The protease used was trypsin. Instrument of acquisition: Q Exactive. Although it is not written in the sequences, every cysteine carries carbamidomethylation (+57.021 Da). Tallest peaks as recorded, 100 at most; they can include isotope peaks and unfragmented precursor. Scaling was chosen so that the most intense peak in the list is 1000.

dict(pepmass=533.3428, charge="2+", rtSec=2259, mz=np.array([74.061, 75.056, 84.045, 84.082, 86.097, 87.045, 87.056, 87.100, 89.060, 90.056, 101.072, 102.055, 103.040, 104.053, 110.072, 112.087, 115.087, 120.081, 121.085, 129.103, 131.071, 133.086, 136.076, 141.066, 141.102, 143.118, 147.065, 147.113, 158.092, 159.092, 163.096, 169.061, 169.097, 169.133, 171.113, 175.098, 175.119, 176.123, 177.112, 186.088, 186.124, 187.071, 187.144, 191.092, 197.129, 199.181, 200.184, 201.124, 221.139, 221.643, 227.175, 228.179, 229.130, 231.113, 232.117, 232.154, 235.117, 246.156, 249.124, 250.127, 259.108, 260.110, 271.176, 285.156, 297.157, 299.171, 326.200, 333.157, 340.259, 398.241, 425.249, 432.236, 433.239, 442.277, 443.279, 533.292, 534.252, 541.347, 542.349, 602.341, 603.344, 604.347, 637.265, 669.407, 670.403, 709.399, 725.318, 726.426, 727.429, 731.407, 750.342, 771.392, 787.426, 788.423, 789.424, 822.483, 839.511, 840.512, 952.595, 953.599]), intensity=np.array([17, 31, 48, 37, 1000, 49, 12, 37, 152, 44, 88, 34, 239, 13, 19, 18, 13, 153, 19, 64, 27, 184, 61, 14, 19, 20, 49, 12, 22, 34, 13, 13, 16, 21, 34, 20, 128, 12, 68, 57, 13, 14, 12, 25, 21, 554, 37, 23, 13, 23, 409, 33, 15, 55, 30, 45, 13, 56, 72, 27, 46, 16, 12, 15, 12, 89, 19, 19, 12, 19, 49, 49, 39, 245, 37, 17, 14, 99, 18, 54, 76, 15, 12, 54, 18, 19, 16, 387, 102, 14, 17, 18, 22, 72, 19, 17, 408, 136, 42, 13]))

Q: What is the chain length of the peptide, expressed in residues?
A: The peptide has 10 residues.

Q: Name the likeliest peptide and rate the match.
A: ILLGQVPVAR (confident, 99%)

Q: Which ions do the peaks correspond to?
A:
immonium Q-NH3: 84.045
immonium L/I: 86.097
immonium L/I isotope: 87.100
immonium Q: 101.072
immonium R-NH3: 112.087
int LG-CO: 143.118
y1-NH3: 158.092
int VP-CO: 169.133
int LG: 171.113
y1: 175.119
y1 isotope: 176.123
int GQ: 186.088
int VP: 197.129
a2: 199.181
a2 isotope: 200.184
b2: 227.175
b2 isotope: 228.179
y2-NH3: 229.130
y2: 246.156
y5 2+: 271.176
int GQV: 285.156
int LGQ: 299.171
b3: 340.259
int LGQV: 398.241
y4-NH3: 425.249
y4: 442.277
y4 isotope: 443.279
y5: 541.347
y5 isotope: 542.349
y6: 669.407
y7-NH3: 709.399
y7: 726.426
y7 isotope: 727.429
y8-NH3: 822.483
y8: 839.511
y8 isotope: 840.512
y9: 952.595
y9 isotope: 953.599